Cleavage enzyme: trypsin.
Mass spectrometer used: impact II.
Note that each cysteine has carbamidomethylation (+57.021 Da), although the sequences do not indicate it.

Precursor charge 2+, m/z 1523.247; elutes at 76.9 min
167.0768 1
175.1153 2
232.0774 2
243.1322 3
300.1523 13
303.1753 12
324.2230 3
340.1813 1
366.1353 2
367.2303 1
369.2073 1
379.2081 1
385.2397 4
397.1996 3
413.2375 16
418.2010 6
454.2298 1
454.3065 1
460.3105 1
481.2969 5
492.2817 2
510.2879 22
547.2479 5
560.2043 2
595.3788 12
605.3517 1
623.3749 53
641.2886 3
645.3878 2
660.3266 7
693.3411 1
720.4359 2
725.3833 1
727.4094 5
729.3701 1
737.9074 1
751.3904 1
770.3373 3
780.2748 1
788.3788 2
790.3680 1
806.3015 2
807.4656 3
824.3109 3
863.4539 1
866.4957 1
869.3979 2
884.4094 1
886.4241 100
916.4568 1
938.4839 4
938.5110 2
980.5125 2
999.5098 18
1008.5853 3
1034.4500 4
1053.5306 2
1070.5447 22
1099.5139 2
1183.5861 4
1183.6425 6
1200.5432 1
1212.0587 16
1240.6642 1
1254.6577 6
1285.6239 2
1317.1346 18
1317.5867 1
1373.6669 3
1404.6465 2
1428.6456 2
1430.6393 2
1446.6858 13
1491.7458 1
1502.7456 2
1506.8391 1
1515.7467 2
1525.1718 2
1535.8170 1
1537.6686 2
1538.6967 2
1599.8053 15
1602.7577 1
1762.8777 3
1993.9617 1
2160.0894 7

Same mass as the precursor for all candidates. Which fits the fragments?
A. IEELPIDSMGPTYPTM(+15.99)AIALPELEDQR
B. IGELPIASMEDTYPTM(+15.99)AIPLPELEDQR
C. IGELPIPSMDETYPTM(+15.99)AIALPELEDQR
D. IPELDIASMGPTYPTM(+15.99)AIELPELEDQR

The answer is C.

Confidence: 99%
What each peak is: 243.13 internal EL; 300.15 b3; 303.18 y2; 413.24 b4; 418.20 y3; 492.28 b5-H2O; 510.29 b5; 547.25 y4; 560.20 internal PSMDE; 595.38 a6; 623.37 b6; 660.33 y5; 720.44 b7; 807.47 b8; 869.40 y7-NH3; 886.42 y7; 938.51 b9; 999.51 y8; 1053.53 b10; 1070.54 y9; 1183.64 y10; 1212.06 y21^2; 1254.66 y11; 1317.13 y23^2; 1373.67 y24^2; 1428.65 b13-H2O; 1446.69 b13; 1502.75 y13; 1599.81 y14; 1762.88 y15; 2160.09 b20